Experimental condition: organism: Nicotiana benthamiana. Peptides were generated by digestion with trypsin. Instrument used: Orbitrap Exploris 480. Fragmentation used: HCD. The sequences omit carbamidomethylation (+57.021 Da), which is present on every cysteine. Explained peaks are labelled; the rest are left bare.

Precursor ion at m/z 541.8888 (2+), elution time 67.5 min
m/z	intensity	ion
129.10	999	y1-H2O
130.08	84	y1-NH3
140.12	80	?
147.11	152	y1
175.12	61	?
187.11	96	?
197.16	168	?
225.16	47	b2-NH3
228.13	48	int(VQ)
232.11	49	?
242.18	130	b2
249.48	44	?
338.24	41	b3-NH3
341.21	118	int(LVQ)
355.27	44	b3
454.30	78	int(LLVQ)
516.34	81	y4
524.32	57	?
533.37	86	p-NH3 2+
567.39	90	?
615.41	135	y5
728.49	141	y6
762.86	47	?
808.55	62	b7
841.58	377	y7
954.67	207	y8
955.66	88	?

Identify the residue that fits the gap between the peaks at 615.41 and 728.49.
The match is leucine or isoleucine (L/I): gap 113.08, residue mass 113.08.

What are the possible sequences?
- KLLLVQLKK	0.99

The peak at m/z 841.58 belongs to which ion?
m/z 841.58 is assigned as y7, that is, the last 7 residues (LLVQLKK), charge 1+.

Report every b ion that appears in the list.
b2, b3 and b7.